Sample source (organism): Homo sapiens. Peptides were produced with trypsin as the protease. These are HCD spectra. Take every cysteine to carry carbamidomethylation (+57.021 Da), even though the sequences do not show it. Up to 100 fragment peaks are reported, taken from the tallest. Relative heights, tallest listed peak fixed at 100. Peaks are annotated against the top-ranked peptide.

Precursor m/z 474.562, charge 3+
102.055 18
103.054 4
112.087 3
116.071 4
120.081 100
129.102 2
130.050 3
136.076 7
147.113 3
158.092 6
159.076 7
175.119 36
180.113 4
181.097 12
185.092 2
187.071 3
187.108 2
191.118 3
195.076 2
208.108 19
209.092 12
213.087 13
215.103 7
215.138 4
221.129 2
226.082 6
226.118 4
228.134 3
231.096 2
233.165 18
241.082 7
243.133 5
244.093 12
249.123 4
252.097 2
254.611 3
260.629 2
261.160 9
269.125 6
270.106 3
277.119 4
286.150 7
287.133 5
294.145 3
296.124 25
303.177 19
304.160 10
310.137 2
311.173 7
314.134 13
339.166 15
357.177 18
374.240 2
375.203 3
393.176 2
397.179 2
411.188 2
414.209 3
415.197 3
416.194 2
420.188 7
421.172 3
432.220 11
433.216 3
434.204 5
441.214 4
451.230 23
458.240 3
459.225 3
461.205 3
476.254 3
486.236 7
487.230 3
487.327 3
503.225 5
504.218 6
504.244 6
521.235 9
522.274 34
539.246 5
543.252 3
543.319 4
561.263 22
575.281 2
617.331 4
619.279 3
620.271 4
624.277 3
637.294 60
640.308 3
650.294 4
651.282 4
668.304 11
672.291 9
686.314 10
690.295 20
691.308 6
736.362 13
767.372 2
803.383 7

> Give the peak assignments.
120.08 immonium F; 637.29 y5; 175.12 y1; 296.12 int(PDT-H2O); 451.23 y3; 208.11 b2-H2O; 102.06 immonium E; 314.13 int(PDT); 213.09 int(PD); 736.36 y6; 209.09 b2-NH3; 668.30 b6-H2O; 304.16 y2; 686.31 b6; 521.24 b5-H2O; 286.15 y2-H2O; 420.19 b4-H2O; 159.08 int(DA-CO); 215.10 int(VD); 158.09 y1-NH3; 539.25 b5; 287.13 y2-NH3; 434.20 y3-NH3; 277.12 int(FE); 249.12 int(TF); 226.12 b2; 620.27 y5-NH3; 433.22 y3-H2O; 187.07 int(DA); 619.28 y5-H2O; 421.17 b4-NH3; 112.09 immonium R-NH3; 461.21 int(PDTF); 187.11 int(VD-CO); 310.14 int(PPD); 185.09 int(PD-CO); 767.37 b7-H2O; 411.19 int(PPDT); 221.13 int(TF-CO)

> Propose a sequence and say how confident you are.
QPPDTFVDAFER
Probability: 99%
Looks chimeric with: ENLFILEEEQR, 3+, precursor 473.91. Ions: 244.09 b2; 303.18 y2; 357.18 b3; 432.22 y3; 504.24 b4; 561.26 y4; 617.33 b5